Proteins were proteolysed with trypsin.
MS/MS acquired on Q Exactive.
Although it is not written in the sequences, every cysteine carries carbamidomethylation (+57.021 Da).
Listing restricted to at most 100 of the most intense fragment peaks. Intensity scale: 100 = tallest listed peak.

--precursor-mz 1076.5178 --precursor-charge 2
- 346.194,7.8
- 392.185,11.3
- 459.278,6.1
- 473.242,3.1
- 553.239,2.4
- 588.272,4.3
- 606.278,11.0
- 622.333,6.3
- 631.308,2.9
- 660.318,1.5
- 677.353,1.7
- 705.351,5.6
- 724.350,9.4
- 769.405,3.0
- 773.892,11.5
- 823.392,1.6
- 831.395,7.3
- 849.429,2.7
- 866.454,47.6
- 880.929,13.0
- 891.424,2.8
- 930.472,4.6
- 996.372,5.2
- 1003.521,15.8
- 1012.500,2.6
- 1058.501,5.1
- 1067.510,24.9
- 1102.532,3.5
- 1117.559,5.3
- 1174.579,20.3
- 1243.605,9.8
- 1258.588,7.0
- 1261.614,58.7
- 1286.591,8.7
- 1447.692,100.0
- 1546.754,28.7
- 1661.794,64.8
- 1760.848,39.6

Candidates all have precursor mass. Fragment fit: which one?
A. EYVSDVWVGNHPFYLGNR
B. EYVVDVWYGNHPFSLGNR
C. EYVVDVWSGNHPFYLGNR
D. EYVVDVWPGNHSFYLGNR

(C)

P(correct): 99%
Interpreted peaks: 392.185 = b3, 473.242 = b4-H2O, 588.272 = b5-H2O, 606.278 = b5, 622.333 = y5, 631.308 = y11++, 677.353 = a6, 705.351 = b6, 724.350 = y12++, 769.405 = y6, 773.892 = y13++, 831.395 = y14++, 849.429 = y7-NH3, 866.454 = y7, 880.929 = y15++, 891.424 = b7, 930.472 = y16++, 1003.521 = y8, 1067.510 = precursor-H2O++, 1117.559 = y9, 1174.579 = y10, 1243.605 = y11-H2O, 1258.588 = a11, 1261.614 = y11, 1286.591 = b11, 1447.692 = y12, 1546.754 = y13, 1661.794 = y14, 1760.848 = y15